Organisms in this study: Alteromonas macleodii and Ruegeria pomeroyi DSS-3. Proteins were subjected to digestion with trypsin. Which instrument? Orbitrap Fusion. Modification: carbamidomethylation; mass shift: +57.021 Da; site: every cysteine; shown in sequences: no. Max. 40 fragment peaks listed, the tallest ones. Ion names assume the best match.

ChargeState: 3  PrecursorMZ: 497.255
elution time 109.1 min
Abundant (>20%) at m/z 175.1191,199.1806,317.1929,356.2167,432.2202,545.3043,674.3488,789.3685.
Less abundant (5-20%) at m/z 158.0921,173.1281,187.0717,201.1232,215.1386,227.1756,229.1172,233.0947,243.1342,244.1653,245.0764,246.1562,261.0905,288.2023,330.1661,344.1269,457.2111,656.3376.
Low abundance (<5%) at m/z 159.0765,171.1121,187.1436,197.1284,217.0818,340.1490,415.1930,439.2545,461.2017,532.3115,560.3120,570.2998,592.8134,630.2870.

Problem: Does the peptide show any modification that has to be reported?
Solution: No, none.

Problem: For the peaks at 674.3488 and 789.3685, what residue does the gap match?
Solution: Observed 115.0197, residue mass 115.0269, matched to aspartate (D).

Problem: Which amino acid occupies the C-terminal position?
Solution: It is arginine (R).

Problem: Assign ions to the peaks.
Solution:
175.1191 y1 +R
246.1562 y2 +A
317.1929 y3 +A
432.2202 y4 +D
545.3043 y5 +L
674.3488 y6 +E
789.3685 y7 +D
227.1756 b2 +LL
356.2167 b3 +E
158.0921 y1-17
415.1930 y4-17
656.3376 y6-18
570.2998 b5-18
199.1806 a2
159.0765 internal DA-28
187.0717 internal DA
187.1436 internal TL-28
197.1284 internal TL-18
201.1232 internal LD-28
215.1386 internal TL
217.0818 internal DE-28
229.1172 internal LD
233.0947 internal MT
243.1342 internal LE
245.0764 internal DE
261.0905 internal EM
330.1661 internal TLD

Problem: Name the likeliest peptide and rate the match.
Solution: LLEMTLDELDAAR, near certain